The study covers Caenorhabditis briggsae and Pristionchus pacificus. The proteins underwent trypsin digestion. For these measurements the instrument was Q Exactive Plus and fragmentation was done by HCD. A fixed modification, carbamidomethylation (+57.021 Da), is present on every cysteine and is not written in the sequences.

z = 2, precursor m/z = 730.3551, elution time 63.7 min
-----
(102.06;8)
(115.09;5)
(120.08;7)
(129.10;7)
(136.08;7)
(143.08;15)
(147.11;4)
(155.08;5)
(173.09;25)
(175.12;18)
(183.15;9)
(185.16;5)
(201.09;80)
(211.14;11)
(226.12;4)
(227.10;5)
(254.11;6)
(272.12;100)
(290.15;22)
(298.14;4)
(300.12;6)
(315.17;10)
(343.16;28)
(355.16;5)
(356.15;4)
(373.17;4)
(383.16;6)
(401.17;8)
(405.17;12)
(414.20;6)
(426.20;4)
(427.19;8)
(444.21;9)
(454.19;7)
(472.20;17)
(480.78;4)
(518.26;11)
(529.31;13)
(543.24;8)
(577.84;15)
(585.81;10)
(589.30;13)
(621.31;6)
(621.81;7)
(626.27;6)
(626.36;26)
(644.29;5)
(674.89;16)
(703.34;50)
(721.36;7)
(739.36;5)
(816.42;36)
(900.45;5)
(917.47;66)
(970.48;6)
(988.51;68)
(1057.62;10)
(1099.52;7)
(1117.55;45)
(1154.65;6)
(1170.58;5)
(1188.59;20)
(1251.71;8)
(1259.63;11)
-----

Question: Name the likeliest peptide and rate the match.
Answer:
1) AEAAEATINALDDR (firm)

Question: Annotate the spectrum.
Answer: {"102.06": "imm E", "115.09": "int AA-CO", "143.08": "int AA", "173.09": "a2+", "175.12": "y1+", "201.09": "b2+", "254.11": "b3-H2O+", "272.12": "b3+", "290.15": "y2+", "315.17": "a4+", "343.16": "b4+", "373.17": "int AEAT", "401.17": "int EAAE", "405.17": "y3+", "414.20": "int NALD", "444.21": "a5+", "454.19": "b5-H2O+", "472.20": "b5+", "518.26": "y4+", "543.24": "b6+", "589.30": "y5+", "621.31": "y12-H2O++", "621.81": "y12-H2O++ iso1", "626.27": "b7-H2O+", "644.29": "b7+", "703.34": "y6+", "721.36": "parent-H2O++", "816.42": "y7+", "900.45": "y8-NH3+", "917.47": "y8+", "988.51": "y9+", "1117.55": "y10+", "1170.58": "b12+", "1188.59": "y11+", "1259.63": "y12+"}